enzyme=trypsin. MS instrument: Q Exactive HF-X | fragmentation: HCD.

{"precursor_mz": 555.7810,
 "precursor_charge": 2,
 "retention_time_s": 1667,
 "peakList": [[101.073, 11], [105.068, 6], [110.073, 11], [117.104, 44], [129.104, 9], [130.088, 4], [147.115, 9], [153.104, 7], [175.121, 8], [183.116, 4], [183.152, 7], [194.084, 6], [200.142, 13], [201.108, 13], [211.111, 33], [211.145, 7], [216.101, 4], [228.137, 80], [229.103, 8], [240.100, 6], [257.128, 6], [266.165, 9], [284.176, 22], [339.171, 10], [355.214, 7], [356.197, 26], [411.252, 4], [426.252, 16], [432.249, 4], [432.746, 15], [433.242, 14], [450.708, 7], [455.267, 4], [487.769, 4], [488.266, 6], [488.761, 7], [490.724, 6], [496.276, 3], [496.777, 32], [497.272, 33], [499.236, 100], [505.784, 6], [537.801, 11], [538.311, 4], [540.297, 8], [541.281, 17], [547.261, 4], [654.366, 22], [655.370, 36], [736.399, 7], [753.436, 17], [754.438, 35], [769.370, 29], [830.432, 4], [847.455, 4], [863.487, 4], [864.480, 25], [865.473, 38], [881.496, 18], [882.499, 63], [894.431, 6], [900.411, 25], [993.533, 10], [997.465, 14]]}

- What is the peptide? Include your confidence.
  - IPMNDEHVR - confident, 99%

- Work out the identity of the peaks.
  y8++ = 499.236; y6 = 769.370; y7 = 900.411; y8 = 997.465; H immonium = 110.073; y4 = 540.297; y1 = 175.121; a2 = 183.152; b2 = 211.145; y7++ = 450.708; y8-NH3++ = 490.724; y3 = 411.252; p-NH3++ = 547.261
Probable co-eluting peptide: VQQVLDAAHK [z=2] - y1 = 147.115; b2 = 228.137; y2 = 284.176; y3 = 355.214; b3 = 356.197; y4 = 426.252; b4 = 455.267; y5 = 541.281; y6 = 654.366; y7 = 753.436; y8 = 881.496